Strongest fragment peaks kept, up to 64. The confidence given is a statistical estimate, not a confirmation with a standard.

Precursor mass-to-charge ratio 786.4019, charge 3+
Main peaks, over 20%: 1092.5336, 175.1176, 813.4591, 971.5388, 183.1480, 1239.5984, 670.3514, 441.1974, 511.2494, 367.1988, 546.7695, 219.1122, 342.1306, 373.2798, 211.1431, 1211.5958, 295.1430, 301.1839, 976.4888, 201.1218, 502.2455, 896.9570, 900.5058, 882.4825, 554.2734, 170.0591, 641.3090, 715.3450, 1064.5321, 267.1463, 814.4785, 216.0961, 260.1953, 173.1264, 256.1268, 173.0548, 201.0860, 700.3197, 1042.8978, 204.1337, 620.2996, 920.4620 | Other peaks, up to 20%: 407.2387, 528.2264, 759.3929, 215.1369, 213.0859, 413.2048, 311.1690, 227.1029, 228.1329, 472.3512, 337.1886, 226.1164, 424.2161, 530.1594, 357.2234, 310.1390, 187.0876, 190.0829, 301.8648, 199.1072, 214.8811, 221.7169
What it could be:
1) SLRPTDSYTAFFASPEDVIIK (high, 99%)
Monoisotopic mass: 2356.1951 Da; Precursor error: -4.8 ppm; Matched intensity: 45%; Cleavages seen: 12 of 20; Source protein: Nucleotidyltransferase (NITMOv2_2600, A0A0K2GDI5); Location: 112-132; Organism: Nitrospira moscoviensis; Neutral mass: 2356.184 Da
Peak identities: 173.13 -> a2 | 201.12 -> b2 | 256.13 -> int ASP | 260.20 -> y2 | 342.13 -> int PED | 357.22 -> b3 | 373.28 -> y3 | 407.24 -> y7++ | 441.20 -> int PEDV | 472.35 -> y4 | 502.25 -> b9-H2O++ | 511.25 -> b9++ | 546.77 -> b10++ | 620.30 -> b11++ | 670.35 -> b6 | 813.46 -> y7 | 882.48 -> y8-H2O | 900.51 -> y8 | 971.54 -> y9 | 1064.53 -> a10 | 1092.53 -> b10 | 1211.60 -> a11 | 1239.60 -> b11

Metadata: The sample originates from Nitrospira moscoviensis. The sample: run type: fraction series; strain: M-1; genome: NZ_CP011801.1; material: cells; medium: NOB mineral salts medium with nitrite; setting: membrane bioreactor, steady state; extract: soluble protein fraction, high pH reversed-phase fractionated; fraction: high pH fraction 6. The protein sample was treated with trypsin for digestion. What were the spectra measured on? Q Exactive.